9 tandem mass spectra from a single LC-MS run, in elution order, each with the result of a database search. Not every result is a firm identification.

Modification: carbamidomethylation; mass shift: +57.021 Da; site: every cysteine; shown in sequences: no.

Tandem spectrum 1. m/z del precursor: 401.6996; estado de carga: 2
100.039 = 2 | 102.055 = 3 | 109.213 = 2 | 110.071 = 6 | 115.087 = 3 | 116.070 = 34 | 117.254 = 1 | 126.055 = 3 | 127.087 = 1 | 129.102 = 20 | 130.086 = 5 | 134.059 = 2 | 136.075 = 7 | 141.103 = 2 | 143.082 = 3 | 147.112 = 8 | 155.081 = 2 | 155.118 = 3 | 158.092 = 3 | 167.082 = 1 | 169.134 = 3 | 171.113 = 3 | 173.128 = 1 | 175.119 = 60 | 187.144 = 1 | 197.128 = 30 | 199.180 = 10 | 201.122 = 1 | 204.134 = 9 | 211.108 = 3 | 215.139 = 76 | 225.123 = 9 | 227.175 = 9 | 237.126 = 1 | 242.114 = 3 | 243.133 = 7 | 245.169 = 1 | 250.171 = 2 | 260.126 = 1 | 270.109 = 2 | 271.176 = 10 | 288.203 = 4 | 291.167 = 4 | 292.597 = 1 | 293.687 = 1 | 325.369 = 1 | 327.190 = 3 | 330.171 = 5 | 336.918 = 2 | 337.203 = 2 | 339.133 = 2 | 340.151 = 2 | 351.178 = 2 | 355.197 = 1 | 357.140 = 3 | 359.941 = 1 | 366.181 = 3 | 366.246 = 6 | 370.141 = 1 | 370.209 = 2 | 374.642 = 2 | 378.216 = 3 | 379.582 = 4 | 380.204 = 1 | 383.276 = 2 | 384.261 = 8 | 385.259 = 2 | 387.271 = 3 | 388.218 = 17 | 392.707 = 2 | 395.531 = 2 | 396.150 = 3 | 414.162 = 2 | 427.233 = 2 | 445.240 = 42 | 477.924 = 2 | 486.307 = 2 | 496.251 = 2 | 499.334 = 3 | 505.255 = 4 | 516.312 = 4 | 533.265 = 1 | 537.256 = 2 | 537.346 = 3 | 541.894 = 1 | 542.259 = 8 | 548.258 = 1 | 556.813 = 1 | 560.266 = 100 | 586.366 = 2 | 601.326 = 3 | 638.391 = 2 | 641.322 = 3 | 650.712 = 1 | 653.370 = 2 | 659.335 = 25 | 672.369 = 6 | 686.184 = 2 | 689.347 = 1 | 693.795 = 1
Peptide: (+42.01)-TVDGPSGK
Match probability: 99%
Measured neutral mass: 801.385 Da
Explained peaks: 147.112 y(1), 204.134 y(2), 291.167 y(3), 388.218 y(4), 445.240 y(5), 560.266 y(6), 659.335 y(7), 330.171 y(7)++, 243.133 b(2), 129.102 y(1)-H2O, 130.086 y(1)-NH3, 370.209 y(4)-H2O, 427.233 y(5)-H2O, 542.259 y(6)-H2O, 641.322 y(7)-H2O, 225.123 b(2)-H2O, 340.151 b(3)-H2O, 116.070 a(1), 215.139 a(2), 127.087 internal GP-CO, 155.081 internal GP, 242.114 internal GPS, 270.109 internal DGP, 357.140 internal DGPS

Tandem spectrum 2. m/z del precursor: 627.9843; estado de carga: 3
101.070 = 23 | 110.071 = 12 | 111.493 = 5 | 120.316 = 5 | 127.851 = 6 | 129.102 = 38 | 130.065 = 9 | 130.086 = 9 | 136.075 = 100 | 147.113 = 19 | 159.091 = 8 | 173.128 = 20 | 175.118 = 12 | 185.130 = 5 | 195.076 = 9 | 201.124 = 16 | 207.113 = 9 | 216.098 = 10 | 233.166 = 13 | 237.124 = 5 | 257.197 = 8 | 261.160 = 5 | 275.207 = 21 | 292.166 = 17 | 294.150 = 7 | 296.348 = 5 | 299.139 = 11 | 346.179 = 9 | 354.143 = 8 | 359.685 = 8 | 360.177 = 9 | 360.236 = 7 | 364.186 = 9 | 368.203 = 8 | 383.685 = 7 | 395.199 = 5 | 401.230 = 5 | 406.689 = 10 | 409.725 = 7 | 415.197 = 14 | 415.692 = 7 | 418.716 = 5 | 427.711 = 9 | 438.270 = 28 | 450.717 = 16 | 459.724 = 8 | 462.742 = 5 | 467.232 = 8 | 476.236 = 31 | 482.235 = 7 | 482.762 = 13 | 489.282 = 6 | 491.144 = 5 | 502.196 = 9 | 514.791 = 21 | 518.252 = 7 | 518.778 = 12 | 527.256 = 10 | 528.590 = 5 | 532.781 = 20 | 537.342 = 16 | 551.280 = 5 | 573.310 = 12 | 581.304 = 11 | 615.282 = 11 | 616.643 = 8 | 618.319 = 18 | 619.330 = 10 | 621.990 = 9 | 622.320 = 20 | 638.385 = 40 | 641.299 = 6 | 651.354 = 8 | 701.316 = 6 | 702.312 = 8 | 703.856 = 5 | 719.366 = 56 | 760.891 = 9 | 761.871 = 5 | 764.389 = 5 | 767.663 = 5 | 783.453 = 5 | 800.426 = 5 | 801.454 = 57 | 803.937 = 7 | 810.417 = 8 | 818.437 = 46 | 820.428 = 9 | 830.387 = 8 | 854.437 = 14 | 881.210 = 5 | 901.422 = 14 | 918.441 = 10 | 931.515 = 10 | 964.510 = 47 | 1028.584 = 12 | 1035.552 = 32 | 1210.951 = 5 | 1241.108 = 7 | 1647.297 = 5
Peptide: QM(+15.99)KDISQAYYTVYKK
Match probability: 99%
Measured neutral mass: 1880.931 Da
Explained peaks: 147.113 y(1), 275.207 y(2), 438.270 y(3), 537.342 y(4), 638.385 y(5), 801.454 y(6), 401.230 y(6)++, 964.510 y(7), 482.762 y(7)++, 1035.552 y(8), 803.937 y(13)++, 360.177 b(6)++, 918.441 b(8), 459.724 b(8)++, 129.102 y(1)-H2O, 130.086 y(1)-NH3, 257.197 y(2)-H2O, 783.453 y(6)-H2O, 573.310 y(9)-H2O++, 502.196 b(4)-NH3, 615.282 b(5)-NH3, 701.316 b(6)-H2O, 702.312 b(6)-NH3, 830.387 b(7)-NH3, 415.197 b(7)-H2O++, 415.692 b(7)-NH3++, 854.437 b(8)-CH4SO, 901.422 b(8)-NH3, 450.717 b(8)-H2O++, 101.070 a(1), 621.990 prec-H2O+++, 622.320 prec-NH3+++, 173.128 internal IS-CO, 201.124 internal IS, 216.098 internal SQ, 292.166 internal YK, 346.179 internal YTV-H2O, 364.186 internal YTV, 136.075 Y immonium

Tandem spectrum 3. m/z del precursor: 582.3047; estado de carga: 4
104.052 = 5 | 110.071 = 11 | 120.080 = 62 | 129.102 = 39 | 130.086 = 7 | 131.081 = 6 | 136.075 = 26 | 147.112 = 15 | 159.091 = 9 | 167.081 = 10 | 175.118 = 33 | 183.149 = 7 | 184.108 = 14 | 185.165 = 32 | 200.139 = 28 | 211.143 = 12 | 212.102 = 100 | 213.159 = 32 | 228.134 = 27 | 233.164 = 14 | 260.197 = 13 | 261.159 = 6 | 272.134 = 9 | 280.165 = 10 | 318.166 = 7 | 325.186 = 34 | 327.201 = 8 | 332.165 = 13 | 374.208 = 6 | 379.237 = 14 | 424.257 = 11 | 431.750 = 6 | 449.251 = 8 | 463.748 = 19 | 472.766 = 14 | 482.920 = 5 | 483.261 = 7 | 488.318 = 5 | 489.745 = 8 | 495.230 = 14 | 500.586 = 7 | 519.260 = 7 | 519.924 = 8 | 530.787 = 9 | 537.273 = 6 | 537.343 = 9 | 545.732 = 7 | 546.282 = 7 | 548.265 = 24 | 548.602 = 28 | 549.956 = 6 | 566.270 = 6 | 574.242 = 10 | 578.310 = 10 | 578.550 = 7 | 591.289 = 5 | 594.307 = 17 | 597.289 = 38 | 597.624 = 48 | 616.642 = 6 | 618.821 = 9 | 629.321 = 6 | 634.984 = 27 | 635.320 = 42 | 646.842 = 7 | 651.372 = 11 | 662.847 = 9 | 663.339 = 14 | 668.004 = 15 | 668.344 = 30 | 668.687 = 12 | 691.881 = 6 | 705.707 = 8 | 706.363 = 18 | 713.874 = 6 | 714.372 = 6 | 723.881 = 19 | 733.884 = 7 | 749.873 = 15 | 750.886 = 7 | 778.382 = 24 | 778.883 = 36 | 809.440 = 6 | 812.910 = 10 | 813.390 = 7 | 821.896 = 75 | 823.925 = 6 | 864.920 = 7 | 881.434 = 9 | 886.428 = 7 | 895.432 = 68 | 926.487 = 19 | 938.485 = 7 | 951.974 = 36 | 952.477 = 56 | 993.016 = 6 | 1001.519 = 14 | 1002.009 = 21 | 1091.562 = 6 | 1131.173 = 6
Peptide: PNIVLFSGSSHQDLSQRVADR
Match probability: 99%
Measured neutral mass: 2325.190 Da
Explained peaks: 175.118 y(1), 472.766 y(8)++, 594.307 y(10)++, 662.847 y(11)++, 706.363 y(12)++, 749.873 y(13)++, 778.382 y(14)++, 519.260 y(14)+++, 821.896 y(15)++, 548.265 y(15)+++, 895.432 y(16)++, 597.289 y(16)+++, 951.974 y(17)++, 634.984 y(17)+++, 1001.519 y(18)++, 668.004 y(18)+++, 705.707 y(19)+++, 212.102 b(2), 325.186 b(3), 424.257 b(4), 537.343 b(5), 272.134 y(2)-H2O, 813.390 y(15)-NH3++, 886.428 y(16)-H2O++, 184.108 a(2), 185.165 internal IV-CO, 200.139 internal NI-CO, 213.159 internal IV, 228.134 internal NI, 233.164 internal LF-CO, 261.159 internal LF, 327.201 internal NIV, 110.071 H immonium, 120.080 F immonium, 548.602 y(15)+++ isotope, 597.624 y(16)+++ isotope, 635.320 y(17)+++ isotope, 668.344 y(18)+++ isotope, 778.883 y(14)++ isotope, 952.477 y(17)++ isotope

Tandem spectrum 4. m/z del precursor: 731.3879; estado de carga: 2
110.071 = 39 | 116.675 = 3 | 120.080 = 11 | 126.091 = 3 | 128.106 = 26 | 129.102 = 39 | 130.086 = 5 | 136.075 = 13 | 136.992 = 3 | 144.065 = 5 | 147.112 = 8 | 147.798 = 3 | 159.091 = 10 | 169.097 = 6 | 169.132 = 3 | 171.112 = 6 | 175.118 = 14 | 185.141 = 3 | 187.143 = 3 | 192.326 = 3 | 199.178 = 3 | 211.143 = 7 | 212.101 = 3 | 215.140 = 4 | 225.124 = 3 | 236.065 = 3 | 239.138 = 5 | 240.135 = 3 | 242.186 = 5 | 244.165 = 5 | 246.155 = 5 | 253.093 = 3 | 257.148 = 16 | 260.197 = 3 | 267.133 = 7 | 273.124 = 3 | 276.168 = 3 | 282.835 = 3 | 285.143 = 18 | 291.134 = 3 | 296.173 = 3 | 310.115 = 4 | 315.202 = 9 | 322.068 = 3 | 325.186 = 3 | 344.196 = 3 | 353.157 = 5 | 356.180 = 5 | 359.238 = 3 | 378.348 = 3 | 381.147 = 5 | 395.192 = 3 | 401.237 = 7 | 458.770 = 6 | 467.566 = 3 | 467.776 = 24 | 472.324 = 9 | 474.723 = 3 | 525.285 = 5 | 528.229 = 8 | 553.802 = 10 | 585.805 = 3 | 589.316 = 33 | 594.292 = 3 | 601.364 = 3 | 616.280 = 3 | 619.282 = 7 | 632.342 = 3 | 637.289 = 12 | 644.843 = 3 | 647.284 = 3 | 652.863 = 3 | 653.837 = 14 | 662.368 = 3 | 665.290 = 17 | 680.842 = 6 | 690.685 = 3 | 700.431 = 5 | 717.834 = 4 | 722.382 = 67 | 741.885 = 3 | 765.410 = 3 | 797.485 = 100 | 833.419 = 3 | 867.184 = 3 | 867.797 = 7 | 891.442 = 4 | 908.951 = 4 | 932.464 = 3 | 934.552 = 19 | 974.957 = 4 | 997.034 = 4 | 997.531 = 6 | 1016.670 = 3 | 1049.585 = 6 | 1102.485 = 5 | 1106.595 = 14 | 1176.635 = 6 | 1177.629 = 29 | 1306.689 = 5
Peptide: (+42.01)-LEAGDHPVELLAR
Match probability: 99%
Measured neutral mass: 1460.761 Da
Explained peaks: 175.118 y(1), 246.155 y(2), 359.238 y(3), 472.324 y(4), 601.364 y(5), 700.431 y(6), 797.485 y(7), 934.552 y(8), 467.776 y(8)++, 1049.585 y(9), 525.285 y(9)++, 1106.595 y(10), 553.802 y(10)++, 1177.629 y(11), 589.316 y(11)++, 1306.689 y(12), 653.837 y(12)++, 285.143 b(2), 356.180 b(3), 528.229 b(5), 665.290 b(6), 458.770 y(8)-H2O++, 644.843 y(12)-H2O++, 267.133 b(2)-H2O, 395.192 b(4)-H2O, 647.284 b(6)-H2O, 128.106 a(1), 257.148 a(2), 637.289 a(6), 722.382 prec-H2O++, 253.093 internal DH, 310.115 internal GDH, 381.147 internal AGDH, 110.071 H immonium

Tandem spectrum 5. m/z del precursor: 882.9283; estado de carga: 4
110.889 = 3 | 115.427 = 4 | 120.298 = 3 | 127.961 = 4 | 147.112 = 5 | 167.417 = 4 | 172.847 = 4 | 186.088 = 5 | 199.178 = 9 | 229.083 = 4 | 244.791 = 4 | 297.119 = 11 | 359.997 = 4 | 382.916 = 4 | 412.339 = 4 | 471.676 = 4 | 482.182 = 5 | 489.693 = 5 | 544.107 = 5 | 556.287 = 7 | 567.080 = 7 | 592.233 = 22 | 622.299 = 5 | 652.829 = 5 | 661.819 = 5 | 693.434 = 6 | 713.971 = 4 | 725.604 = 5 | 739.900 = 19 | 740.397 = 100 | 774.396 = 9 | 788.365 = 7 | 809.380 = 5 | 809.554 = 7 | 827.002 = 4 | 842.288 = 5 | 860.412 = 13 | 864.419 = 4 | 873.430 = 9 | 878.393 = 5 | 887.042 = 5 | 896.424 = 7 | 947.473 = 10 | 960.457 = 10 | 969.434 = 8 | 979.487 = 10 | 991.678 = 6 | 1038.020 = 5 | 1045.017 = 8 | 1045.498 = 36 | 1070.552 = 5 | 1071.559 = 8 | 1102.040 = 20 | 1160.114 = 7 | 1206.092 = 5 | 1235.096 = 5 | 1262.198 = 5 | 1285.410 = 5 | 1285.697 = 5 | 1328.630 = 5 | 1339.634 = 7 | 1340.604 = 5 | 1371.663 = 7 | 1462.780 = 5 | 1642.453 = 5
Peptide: QGQYDPPPGASNILGLEASGHVAELGPGCQGHWK at M+1
Match probability: 90%
Measured neutral mass: 3527.684 Da (M+1 peak)
Explained peaks: 147.112 y(1), 969.434 y(8), 1339.634 y(12), 788.365 y(14)++, 860.412 y(16)++, 960.457 y(18)++, 1102.040 y(21)++, 1371.663 y(27)++, 979.487 y(29)+++, 186.088 b(2), 592.233 b(5), 1045.498 b(21)++, 1328.630 b(27)++, 297.119 b(3)-NH3

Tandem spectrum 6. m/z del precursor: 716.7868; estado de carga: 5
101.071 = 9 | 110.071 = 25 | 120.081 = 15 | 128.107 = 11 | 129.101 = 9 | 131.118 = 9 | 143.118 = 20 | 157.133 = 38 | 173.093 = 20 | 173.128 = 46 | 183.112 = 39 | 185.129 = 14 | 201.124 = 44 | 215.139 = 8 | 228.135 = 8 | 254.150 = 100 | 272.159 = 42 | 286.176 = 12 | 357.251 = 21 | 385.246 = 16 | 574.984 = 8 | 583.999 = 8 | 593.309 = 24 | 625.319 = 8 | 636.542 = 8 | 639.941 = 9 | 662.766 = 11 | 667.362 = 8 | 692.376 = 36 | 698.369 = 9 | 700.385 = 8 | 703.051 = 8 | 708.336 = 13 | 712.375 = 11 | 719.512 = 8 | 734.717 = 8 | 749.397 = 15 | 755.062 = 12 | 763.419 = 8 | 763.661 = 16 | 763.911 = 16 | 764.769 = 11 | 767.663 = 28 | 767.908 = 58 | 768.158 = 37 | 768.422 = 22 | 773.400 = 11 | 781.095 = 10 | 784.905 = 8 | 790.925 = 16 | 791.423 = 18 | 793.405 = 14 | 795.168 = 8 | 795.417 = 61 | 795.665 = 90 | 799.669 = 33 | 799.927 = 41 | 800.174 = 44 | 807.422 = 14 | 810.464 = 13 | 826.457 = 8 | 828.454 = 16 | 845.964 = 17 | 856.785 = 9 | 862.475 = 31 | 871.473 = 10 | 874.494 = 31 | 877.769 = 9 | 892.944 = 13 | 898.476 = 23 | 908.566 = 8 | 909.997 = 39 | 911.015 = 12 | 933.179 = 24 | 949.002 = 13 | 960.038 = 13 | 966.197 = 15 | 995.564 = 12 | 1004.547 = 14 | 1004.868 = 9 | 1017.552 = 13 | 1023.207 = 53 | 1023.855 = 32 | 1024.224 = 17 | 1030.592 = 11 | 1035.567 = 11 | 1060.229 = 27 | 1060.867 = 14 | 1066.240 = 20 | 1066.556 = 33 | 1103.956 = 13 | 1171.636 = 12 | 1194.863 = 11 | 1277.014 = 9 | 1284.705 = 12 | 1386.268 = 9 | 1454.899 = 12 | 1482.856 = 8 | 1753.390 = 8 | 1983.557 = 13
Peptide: VTAIQGDVTQAHEVAAAVAGAHVVIHTAGLVDVFGR
Match probability: 90%
Measured neutral mass: 3578.898 Da
Explained peaks: 593.309 y(5), 692.376 y(6), 862.475 y(8), 1171.636 y(11), 1284.705 y(12), 1482.856 y(14), 810.464 y(15)++, 845.964 y(16)++, 874.494 y(17)++, 909.997 y(18)++, 1030.592 y(21)++, 1023.207 y(31)+++, 201.124 b(2), 272.159 b(3), 385.246 b(4), 1017.552 y(10)-NH3, 183.112 b(2)-H2O, 254.150 b(3)-H2O, 1066.556 b(11)-H2O, 173.128 a(2), 357.251 a(4), 228.135 internal VAG, 286.176 internal TAI, 101.071 Q immonium, 110.071 H immonium, 120.081 F immonium

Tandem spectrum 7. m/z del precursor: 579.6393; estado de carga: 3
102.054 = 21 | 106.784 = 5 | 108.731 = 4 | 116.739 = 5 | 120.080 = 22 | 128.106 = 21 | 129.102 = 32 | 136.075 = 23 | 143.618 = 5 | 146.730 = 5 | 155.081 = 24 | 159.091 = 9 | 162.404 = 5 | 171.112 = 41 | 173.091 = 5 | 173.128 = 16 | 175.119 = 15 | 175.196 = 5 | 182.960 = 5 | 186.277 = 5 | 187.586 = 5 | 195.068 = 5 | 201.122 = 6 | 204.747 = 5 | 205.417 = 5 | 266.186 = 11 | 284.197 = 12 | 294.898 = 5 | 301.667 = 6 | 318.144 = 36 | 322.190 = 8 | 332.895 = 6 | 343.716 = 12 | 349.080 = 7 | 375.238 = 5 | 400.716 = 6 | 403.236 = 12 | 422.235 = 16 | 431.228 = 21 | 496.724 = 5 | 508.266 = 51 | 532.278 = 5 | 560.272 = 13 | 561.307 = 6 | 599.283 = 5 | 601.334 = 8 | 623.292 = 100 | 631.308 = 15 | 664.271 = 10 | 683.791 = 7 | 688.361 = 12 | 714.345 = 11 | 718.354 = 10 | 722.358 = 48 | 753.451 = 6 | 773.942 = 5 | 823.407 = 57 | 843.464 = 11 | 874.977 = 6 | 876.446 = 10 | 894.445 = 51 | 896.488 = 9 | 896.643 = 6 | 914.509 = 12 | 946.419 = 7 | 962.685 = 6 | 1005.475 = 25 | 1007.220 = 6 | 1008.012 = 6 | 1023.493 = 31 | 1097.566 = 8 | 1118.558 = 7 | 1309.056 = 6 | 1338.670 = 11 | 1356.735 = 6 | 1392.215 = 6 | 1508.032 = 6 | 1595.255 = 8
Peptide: (+42.01)-LKPGYLEATVDWFR
Match probability: 99%
Measured neutral mass: 1735.896 Da
Explained peaks: 175.119 y(1), 322.190 y(2), 508.266 y(3), 623.292 y(4), 722.358 y(5), 823.407 y(6), 894.445 y(7), 1023.493 y(8), 284.197 b(2), 601.334 b(5), 843.464 b(7), 422.235 b(7)++, 914.509 b(8), 876.446 y(7)-H2O, 1005.475 y(8)-H2O, 1118.558 y(9)-H2O, 560.272 y(9)-NH3++, 1338.670 y(11)-H2O, 718.354 y(12)-H2O++, 266.186 b(2)-H2O, 896.488 b(8)-H2O, 128.106 a(1), 155.081 internal PG, 173.091 internal AT, 173.128 internal TV-CO, 201.122 internal TV, 318.144 internal PGY, 431.228 internal PGYL, 631.308 internal PGYLEA, 102.054 E immonium, 120.080 F immonium, 136.075 Y immonium, 159.091 W immonium

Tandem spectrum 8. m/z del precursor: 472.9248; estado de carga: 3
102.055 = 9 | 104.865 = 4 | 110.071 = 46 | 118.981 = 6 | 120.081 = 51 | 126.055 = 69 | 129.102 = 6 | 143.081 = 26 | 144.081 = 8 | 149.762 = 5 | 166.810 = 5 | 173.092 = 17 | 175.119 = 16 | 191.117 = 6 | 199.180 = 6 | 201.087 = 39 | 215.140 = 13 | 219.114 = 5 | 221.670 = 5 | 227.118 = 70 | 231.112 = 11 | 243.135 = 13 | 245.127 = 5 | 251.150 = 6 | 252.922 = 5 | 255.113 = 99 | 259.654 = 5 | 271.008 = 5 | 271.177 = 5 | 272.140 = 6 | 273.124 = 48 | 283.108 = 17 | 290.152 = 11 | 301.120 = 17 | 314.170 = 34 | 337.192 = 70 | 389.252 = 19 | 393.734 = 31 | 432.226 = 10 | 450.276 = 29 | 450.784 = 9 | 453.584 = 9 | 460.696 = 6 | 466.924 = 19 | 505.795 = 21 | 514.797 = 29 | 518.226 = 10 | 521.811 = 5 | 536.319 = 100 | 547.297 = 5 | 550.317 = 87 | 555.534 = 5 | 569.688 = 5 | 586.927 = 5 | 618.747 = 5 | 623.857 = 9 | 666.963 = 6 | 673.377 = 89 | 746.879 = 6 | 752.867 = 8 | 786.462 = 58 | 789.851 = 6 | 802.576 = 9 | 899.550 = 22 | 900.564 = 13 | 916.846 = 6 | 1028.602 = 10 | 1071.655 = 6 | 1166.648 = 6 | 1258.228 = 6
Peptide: (+42.01)-QFAEILHFTLR
Match probability: 99%
Measured neutral mass: 1415.753 Da
Explained peaks: 175.119 y(1), 389.252 y(3), 536.319 y(4), 673.377 y(5), 337.192 y(5)++, 786.462 y(6), 393.734 y(6)++, 899.550 y(7), 450.276 y(7)++, 1028.602 y(8), 514.797 y(8)++, 550.317 y(9)++, 623.857 y(10)++, 518.226 b(4), 271.177 y(2)-NH3, 259.654 y(4)-H2O++, 505.795 y(8)-H2O++, 301.120 b(2)-NH3, 432.226 b(7)-H2O++, 143.081 a(1), 290.152 a(2), 466.924 prec-H2O+++, 173.092 internal AE-CO, 191.117 internal FA-CO, 201.087 internal AE, 215.140 internal TL, 219.114 internal FA, 243.135 internal EI, 251.150 internal LH, 314.170 internal AEI, 102.055 E immonium, 110.071 H immonium, 120.081 F immonium

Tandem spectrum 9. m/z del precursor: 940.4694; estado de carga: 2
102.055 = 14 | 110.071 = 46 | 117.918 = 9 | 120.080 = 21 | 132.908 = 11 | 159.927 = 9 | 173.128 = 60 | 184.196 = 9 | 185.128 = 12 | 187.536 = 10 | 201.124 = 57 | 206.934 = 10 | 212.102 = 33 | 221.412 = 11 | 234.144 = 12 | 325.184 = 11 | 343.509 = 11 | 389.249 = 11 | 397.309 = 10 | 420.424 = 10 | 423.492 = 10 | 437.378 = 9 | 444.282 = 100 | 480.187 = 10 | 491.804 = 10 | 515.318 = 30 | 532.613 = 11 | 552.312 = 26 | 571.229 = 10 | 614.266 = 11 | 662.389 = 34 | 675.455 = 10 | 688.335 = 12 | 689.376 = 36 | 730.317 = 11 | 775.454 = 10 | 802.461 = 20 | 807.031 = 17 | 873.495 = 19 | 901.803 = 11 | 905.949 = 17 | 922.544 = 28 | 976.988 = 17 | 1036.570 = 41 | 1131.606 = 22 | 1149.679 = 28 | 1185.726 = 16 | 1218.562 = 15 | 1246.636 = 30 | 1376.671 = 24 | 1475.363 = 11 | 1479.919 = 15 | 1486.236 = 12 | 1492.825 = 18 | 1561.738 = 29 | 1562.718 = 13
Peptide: SLADDN(+0.98)NLNFLFAPLSK
Match probability: 55%
Other contenders: SLADDNN(+0.98)LNFLFAPLSK (40%)
These differ only in where the modification sits.
Measured neutral mass: 1878.924 Da
Explained peaks (top candidate): 234.144 y(2), 444.282 y(4), 515.318 y(5), 662.389 y(6), 922.544 y(8), 1036.570 y(9), 1149.679 y(10), 201.124 b(2), 1218.562 b(11), 173.128 a(2), 120.080 F immonium

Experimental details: The analysed material came from Homo sapiens. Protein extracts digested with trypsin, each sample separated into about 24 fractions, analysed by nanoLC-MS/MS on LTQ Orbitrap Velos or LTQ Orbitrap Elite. Proteolysis was carried out with trypsin. Ions fragmented via HCD.